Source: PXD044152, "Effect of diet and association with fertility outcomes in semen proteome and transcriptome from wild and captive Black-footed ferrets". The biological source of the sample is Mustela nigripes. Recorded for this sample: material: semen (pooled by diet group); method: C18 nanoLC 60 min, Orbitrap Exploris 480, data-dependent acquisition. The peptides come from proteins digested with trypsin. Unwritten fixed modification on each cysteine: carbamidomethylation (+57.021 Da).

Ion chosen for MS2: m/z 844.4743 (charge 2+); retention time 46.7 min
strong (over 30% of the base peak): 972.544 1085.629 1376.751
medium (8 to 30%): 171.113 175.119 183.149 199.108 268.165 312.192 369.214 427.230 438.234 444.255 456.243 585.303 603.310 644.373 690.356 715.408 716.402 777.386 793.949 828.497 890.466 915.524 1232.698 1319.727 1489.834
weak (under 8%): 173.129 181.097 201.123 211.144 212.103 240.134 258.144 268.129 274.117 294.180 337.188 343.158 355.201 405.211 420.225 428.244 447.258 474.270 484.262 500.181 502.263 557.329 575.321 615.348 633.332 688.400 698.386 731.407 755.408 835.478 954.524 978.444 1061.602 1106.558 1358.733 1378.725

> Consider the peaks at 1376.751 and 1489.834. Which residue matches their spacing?
With a residue mass of 113.084, leucine or isoleucine (L/I) matches the gap of 113.083.

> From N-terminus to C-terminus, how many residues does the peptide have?
The peptide has 17 residues.

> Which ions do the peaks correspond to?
{"171.113": "a2", "173.129": "SL-CO internal", "175.119": "y1", "181.097": "b2-H2O", "183.149": "PI-CO internal", "199.108": "b2", "201.123": "SL internal", "211.144": "PI internal", "240.134": "IGS-H2O internal", "258.144": "IGS internal", "268.165": "PIG internal", "294.180": "b3-H2O", "312.192": "b3", "369.214": "b4", "405.211": "IGSF internal", "427.230": "y4-NH3", "438.234": "b5-H2O", "444.255": "y4", "456.243": "b5", "502.263": "PIGSF internal", "575.321": "a6", "585.303": "b6-H2O", "603.310": "b6", "615.348": "PIGSFL internal", "644.373": "y6", "688.400": "a7", "698.386": "b7-H2O", "715.408": "y7", "716.402": "b7", "755.408": "b8-H2O", "793.949": "y16(2+)", "828.497": "y8", "915.524": "y9", "972.544": "y10", "1085.629": "y11", "1232.698": "y12", "1319.727": "y13", "1358.733": "y14-H2O", "1376.751": "y14", "1489.834": "y15"}

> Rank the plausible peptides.
TPIGSFLGSLASLPATR - almost certain, 99%

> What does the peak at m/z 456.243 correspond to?
m/z 456.243 is b5: the first 5 residues (TPIGS), charge 1+.

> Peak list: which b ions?
b2, b3, b4, b5, b6 and b7.

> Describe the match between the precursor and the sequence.
Against the calculated m/z of 844.4725, the error is +2.1 ppm.